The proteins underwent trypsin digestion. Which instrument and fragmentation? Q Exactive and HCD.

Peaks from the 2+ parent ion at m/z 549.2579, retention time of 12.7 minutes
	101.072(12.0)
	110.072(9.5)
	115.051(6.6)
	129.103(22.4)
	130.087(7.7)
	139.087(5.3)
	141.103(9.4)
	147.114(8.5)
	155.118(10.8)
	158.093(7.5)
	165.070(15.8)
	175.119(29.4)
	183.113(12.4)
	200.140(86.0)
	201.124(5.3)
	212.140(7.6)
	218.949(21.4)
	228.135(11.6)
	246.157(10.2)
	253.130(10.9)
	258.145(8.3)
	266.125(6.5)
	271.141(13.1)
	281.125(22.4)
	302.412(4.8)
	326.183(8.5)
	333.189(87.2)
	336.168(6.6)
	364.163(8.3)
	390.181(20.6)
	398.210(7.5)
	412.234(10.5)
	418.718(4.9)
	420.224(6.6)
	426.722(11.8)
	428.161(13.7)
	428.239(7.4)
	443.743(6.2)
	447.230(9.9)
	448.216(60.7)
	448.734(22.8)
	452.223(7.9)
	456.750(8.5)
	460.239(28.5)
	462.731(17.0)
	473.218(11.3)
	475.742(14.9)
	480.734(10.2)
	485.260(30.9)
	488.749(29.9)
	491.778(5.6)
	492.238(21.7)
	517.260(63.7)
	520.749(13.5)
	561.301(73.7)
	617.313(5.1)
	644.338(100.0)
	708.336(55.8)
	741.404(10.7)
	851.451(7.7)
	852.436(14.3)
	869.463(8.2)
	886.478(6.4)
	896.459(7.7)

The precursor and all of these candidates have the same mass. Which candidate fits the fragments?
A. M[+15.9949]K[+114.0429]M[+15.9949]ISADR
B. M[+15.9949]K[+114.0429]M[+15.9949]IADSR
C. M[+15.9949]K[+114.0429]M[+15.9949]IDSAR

C, namely M[+15.9949]K[+114.0429]M[+15.9949]IDSAR. Matched b and y ions stand at 6 for A, 6 for B and 8 for C.

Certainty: confident
Explained peaks: y1-NH3 at 158.093, y1 at 175.119, y2 at 246.157, b2-CH4SO at 326.183, y3 at 333.189, b2 at 390.181, y7-CH4SO++ at 443.743, y4 at 448.216, b3-CH4SO at 473.218, y7++ at 475.742, precursor-CH4SO++ at 517.260, y5 at 561.301, y6-CH4SO at 644.338, y6 at 708.336, y7-CH4SO at 886.478